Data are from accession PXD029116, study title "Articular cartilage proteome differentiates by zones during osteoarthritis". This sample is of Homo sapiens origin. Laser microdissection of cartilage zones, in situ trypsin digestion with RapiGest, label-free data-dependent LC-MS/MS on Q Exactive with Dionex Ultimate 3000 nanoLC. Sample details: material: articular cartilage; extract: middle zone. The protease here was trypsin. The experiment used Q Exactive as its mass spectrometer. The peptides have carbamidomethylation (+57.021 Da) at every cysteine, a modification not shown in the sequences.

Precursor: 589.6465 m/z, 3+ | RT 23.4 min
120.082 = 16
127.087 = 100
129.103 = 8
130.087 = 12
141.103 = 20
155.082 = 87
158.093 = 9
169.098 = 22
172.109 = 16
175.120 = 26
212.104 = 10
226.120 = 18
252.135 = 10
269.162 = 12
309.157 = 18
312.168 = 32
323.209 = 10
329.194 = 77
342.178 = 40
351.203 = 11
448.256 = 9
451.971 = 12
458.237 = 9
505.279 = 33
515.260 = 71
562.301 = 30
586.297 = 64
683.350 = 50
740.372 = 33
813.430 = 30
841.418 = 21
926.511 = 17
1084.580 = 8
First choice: GPPGPVGPPGLTGPAGEPGR
Probability correct: 99%
Also possible: none
Modified residues: none; Formula: C78H123N23O24; Theoretical neutral mass: 1765.9111 Da; Organism: Homo sapiens; Neutral mass: 1765.918 Da; Stretches of unproven order: G1-P2, P5-V6, P8-G10, P18-G19
Fragment ions:
| m/z | ion |
|---|---|
| 127.087 | a2+ |
| 155.082 | b2+ |
| 329.194 | y3+ |
| 515.260 | y5+ |
| 586.297 | y6+ |
| 683.350 | y7+ |
| 342.178 | y7++ |
| 740.372 | y8+ |
| 505.279 | b6+ |
| 312.168 | y3-NH3+ |
| 813.430 | b10+ |
| 562.301 | b7+ |
| 175.120 | y1+ |
| 169.098 | internal PA |
| 841.418 | y9+ |
| 141.103 | internal PA-CO |
| 309.157 | b4+ |
| 226.120 | internal GPA |
| 926.511 | b11+ |
| 351.203 | internal PGPV |
| 252.135 | b3+ |
| 458.237 | y4+ |
| 158.093 | y1-NH3+ |
| 448.256 | internal PPGPV |
| 1084.580 | b13+ |